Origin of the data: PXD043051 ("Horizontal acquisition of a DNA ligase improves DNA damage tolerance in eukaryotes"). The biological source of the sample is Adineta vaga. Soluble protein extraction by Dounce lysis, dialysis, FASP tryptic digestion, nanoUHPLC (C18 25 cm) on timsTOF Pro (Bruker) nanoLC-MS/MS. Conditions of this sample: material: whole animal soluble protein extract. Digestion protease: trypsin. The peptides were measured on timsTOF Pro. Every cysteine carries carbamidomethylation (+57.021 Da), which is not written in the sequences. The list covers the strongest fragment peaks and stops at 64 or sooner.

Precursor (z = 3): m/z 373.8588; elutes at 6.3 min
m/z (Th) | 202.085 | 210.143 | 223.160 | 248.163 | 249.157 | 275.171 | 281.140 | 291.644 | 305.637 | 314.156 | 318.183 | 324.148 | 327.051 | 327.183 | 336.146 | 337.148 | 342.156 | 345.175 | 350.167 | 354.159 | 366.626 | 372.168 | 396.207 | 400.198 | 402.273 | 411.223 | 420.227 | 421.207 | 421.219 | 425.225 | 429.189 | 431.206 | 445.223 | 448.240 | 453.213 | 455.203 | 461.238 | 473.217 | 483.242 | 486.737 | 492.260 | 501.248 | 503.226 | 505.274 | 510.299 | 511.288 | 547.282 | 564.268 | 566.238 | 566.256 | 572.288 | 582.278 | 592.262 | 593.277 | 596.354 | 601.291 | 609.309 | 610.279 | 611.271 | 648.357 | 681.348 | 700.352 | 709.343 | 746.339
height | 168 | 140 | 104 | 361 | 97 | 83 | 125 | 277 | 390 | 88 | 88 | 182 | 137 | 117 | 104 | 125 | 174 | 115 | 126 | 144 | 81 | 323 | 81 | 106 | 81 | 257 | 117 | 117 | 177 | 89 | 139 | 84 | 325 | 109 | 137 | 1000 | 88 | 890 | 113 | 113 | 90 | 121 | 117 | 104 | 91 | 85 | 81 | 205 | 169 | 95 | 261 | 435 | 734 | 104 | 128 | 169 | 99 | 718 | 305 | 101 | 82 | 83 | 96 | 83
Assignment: HSFTHVYTK (99%)
PTMs: none | Monoisotopic mass: 1118.5509 Da | Mass error: +3.3 ppm | Matched intensity: 52% | Bond coverage: 6 of 8 | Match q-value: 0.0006 | Measured neutral mass: 1118.555 Da | Residues whose order the peaks leave open: H1-S2, T8-K9
Ions assigned:
b4-H2O: 455.203
b4: 473.217
b5-H2O: 592.262
b5: 610.279
a5: 582.278
b5++: 305.637
y2: 248.163
a4: 445.223
b3: 372.168
y3: 411.223
b3-H2O: 354.159
internal-THVY: 501.248
y8-NH3++: 483.242
y7++: 448.240
internal-HVY: 400.198
b6: 709.343
y4: 510.299
a6: 681.348